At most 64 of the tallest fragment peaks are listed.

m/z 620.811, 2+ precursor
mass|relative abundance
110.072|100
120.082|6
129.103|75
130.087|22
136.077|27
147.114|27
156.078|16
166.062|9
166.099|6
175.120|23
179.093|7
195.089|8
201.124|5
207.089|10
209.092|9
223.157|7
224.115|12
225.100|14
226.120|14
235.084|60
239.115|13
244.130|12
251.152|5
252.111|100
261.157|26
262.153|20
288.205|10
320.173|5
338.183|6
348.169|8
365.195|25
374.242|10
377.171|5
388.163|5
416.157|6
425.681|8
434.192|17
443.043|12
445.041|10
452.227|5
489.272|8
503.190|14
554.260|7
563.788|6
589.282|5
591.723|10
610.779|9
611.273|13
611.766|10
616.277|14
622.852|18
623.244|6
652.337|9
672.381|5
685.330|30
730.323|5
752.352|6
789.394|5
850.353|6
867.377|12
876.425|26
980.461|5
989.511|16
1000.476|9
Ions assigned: 110.072 (immonium H); 252.111 (b2+); 129.103 (y1-H2O+); 235.084 (b2-NH3+); 136.077 (immonium Y); 147.114 (y1+); 876.425 (y7+); 261.157 (y2+); 365.195 (b3+); 130.087 (y1-NH3+); 434.192 (b7++); 989.511 (y8+); 503.190 (SHYD internal); 225.100 (SH internal); 244.130 (y2-NH3+); 224.115 (a2+); 867.377 (b7+); 374.242 (y3+); 207.089 (SH-H2O internal); 652.337 (y5+); 348.169 (b3-NH3+); 425.681 (b7-NH3++); 489.272 (y4+); 223.157 (HI-CO internal); 416.157 (HYD internal); 850.353 (b7-NH3+); 338.183 (HIS internal); 563.788 (y9++); 752.352 (b6+); 980.461 (b8+); 589.282 (b5+); 789.394 (y6+); 320.173 (HIS-H2O internal); 452.227 (b4+); 251.152 (HI internal); 201.124 (IS internal); 388.163 (SHY internal)
Top hit: NHISHYDLNK
Confidence in the match: 0.99
Mods: none
Calculated monoisotopic mass: 1239.5996 Da
Matched intensity: 70%
Bonds covered: 9 of 9
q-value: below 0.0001
Protein: Mannan polymerase complex subunit MNN9 (MNN9, P53697)
Taxon: Candida albicans

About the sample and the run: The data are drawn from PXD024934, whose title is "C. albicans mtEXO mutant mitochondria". The sample under study is from Candida albicans. Protein cleavage by trypsin. The spectra come from LTQ Orbitrap Elite, and fragmentation was by HCD.